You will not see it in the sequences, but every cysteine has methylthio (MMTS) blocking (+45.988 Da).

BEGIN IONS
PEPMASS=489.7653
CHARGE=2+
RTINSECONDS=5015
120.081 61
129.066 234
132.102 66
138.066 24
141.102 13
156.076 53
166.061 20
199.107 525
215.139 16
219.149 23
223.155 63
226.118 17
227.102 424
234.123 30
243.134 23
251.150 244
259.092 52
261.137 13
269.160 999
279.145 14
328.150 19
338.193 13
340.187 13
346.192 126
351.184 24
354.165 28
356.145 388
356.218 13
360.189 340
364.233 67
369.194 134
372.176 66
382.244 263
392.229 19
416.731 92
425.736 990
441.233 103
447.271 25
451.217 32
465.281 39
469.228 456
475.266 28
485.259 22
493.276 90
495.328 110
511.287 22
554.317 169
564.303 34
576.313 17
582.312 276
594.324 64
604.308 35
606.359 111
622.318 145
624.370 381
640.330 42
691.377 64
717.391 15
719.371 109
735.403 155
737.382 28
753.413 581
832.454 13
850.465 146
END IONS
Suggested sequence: GAPEEILHL - 99%
Modified residues: none
Precursor error: -2.2 ppm
Explained intensity: 79%
Backbone bonds with an ion: 7 of 8
Measured neutral mass: 977.516 Da
Annotated peaks:
- b2, 129.066
- y1, 132.102
- int PE-CO, 199.107
- int EI-CO, 215.139
- b3, 226.118
- int PE, 227.102
- int EI, 243.134
- y2-H2O, 251.150
- int EE, 259.092
- y2, 269.160
- int EEI-H2O, 354.165
- int PEE, 356.145
- int EIL, 356.218
- y3-H2O, 364.233
- int EEI, 372.176
- y3, 382.244
- y7-H2O++, 416.731
- y7++, 425.736
- int PEEI, 469.228
- int EEIL, 485.259
- int EILH, 493.276
- y4, 495.328
- int PEEIL, 582.312
- y5-H2O, 606.359
- y5, 624.370
- int PEEILH, 719.371
- y6-H2O, 735.403
- y6, 753.413
- y7-H2O, 832.454
- y7, 850.465

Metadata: The sample was prepared from Marchantia polymorpha. Digest: trypsin. Instrument: Orbitrap Exploris 480 (fragmentation by HCD).